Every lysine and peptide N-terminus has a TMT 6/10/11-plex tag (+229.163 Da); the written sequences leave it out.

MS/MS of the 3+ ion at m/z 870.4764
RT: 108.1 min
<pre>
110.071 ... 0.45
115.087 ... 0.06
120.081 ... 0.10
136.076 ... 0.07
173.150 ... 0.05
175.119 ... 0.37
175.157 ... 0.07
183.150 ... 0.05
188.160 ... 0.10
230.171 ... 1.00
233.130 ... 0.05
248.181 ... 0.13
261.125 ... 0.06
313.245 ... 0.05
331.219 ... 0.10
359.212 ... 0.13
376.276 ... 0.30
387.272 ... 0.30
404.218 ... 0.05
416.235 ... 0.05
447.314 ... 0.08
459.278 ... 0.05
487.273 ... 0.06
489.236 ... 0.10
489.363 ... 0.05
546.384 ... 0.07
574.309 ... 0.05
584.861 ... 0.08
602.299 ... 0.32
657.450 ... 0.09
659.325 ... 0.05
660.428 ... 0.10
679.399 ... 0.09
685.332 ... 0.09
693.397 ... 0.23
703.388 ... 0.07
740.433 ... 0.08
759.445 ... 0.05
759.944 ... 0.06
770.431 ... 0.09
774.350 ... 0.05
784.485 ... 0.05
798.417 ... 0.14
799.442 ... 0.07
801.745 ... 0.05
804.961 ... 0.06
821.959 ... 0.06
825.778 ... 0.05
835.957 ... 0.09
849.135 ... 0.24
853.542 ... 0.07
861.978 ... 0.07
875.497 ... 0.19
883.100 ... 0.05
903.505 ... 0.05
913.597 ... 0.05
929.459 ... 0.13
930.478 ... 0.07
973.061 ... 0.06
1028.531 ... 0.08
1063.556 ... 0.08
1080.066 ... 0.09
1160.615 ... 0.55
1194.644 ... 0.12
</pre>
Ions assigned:
y1: 175.119
y3: 387.272
y7: 875.497
y9: 1063.556
y10: 1160.615
y11^2: 759.445
b1: 359.212
b2: 416.235
b3: 487.273
b4: 602.299
b5-CH4SO: 685.332
b6-CH4SO: 798.417
b7-CH4SO: 929.459
b8-CH4SO: 1028.531
a1: 331.219
a3: 459.278
precursor-CH4SO^3: 849.135
internal PYLD: 489.236
internal PGMPYL: 659.325
immonium Y: 136.076
intact tag: 230.171
y11^2 iso1: 759.944
Shortlist: {"EGADM(ox)LMVKPGMPYLDIVR": 0.50, "EGADMLM(ox)VKPGMPYLDIVR": 0.40}
The site of the modification is ambiguous.

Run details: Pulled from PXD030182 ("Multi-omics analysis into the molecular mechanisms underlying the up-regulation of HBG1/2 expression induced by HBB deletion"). Sampled organism(s): Homo sapiens. Sample conditions: strain: HUDEP2; material: cells; mixed conditions: wild type and HBB knockout. The enzyme used for digestion was trypsin. Spectra were recorded on LTQ Orbitrap using HCD fragmentation.